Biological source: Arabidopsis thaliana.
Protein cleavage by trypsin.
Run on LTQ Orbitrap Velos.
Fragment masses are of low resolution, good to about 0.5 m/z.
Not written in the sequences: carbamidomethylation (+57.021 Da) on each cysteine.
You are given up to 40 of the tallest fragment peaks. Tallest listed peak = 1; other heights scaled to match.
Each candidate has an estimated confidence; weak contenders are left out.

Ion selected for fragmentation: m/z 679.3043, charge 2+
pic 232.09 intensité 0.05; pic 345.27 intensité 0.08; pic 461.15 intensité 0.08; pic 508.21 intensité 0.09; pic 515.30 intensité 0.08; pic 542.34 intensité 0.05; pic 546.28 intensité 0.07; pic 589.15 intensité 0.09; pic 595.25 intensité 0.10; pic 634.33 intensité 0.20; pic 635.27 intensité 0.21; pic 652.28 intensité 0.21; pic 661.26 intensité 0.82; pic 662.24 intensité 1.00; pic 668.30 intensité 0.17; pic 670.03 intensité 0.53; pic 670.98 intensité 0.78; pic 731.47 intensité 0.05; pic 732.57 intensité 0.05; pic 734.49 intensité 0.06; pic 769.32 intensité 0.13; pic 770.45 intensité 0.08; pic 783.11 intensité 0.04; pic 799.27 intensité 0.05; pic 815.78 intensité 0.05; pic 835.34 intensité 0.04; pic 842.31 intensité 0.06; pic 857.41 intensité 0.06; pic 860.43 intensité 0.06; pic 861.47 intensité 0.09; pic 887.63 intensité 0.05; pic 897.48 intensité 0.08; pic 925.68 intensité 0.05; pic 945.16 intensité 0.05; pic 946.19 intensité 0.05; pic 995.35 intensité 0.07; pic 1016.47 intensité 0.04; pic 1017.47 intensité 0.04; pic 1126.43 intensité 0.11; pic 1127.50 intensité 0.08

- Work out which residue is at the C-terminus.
  Arginine (R).

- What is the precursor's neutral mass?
  1356.594 Da, obtained as 2 × (m/z − 1.00728).

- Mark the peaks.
  232.09 [y2] | 345.27 [y3] | 461.15 [b4] | 508.21 [y4] | 542.34 [y10^2+] | 589.15 [b5] | 595.25 [y5] | 670.03 [prec-H2O^2+] | 769.32 [y7] | 770.45 [y7 13C] | 897.48 [y8] | 995.35 [b9-H2O] | 1126.43 [b10] | 1127.50 [b10 13C]

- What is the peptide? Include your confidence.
  (-17.03)-QYGEQSSSYLGR
Est. probability: 99%

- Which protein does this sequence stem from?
  Protein SHORT ROOT IN SALT MEDIUM 1 (RSA1, F4IS91), residues 160 to 171; number of other genes with the same peptide: 4.

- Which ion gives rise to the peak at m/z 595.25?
  The ion y5 gives the peak at m/z 595.25; it corresponds to the last 5 residues (SYLGR), charge 1+.

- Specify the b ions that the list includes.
  b4, b5 and b10.

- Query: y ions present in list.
  y2, y3, y4, y5, y7, y8 and y10.